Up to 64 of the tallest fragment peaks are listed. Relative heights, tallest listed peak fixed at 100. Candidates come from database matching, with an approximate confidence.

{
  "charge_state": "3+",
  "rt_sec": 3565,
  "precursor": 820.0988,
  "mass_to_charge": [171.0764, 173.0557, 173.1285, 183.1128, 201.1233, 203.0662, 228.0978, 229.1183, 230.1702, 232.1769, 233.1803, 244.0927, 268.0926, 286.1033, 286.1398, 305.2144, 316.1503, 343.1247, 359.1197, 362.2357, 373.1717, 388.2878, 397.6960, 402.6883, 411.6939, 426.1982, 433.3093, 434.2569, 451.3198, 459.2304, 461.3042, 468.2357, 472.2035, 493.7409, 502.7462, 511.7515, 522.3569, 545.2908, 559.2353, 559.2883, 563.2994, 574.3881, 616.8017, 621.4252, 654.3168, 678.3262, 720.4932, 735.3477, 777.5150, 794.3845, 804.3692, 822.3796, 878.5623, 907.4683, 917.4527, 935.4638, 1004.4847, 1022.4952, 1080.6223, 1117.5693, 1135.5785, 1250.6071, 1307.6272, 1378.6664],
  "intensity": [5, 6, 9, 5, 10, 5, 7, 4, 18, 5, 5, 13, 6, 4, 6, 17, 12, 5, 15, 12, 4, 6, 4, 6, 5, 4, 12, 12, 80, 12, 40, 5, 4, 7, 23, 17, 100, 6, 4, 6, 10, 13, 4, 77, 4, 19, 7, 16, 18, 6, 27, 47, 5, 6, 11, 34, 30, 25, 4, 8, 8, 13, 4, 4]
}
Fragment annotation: 173.0557 -> DG internal, 173.1285 -> SL-CO internal, 183.1128 -> SL-H2O internal, 201.1233 -> SL internal, 203.0662 -> DS internal, 229.1183 -> LD internal, 244.0927 -> DGA internal, 286.1398 -> LDG internal, 305.2144 -> whole tag, 316.1503 -> SLD internal, 359.1197 -> DGAD internal, 373.1717 -> DGSL internal, 433.3093 -> y1-H2O+, 434.2569 -> b1+, 451.3198 -> y1+, 522.3569 -> y2+, 545.2908 -> b2-H2O+, 563.2994 -> b2+, 621.4252 -> y3+, 678.3262 -> b3+, 720.4932 -> y4+, 735.3477 -> b4+, 777.5150 -> y5+, 794.3845 -> a5+, 804.3692 -> b5-H2O+, 822.3796 -> b5+, 878.5623 -> y6+, 907.4683 -> a6+, 917.4527 -> b6-H2O+, 935.4638 -> b6+, 1004.4847 -> b7-H2O+, 1022.4952 -> b7+, 1080.6223 -> y8+, 1117.5693 -> b8-H2O+, 1135.5785 -> b8+, 1250.6071 -> b9+, 1307.6272 -> b10+, 1378.6664 -> b11+
First choice: (tmtpro)-EEDGSLSLDGADSTGVVAK(tmtpro)
Match probability: 0.99
Alternative assignments: none close
PTMs: a TMTpro tag on the N-terminus and a TMTpro tag on K19; Elemental formula: C91[13C]14H174N22[15N]4O40; Monoisotopic mass: 2457.2732 Da; Bonds covered: 17 of 18; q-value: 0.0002; Observed mass: 2457.275 Da; Order taken from the database: D12-S13

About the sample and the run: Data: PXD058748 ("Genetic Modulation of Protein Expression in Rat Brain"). The specimen is from Rattus norvegicus. Conditions of this sample: material: whole brain. The peptides come from proteins digested with trypsin. Acquired on Orbitrap Fusion with HCD.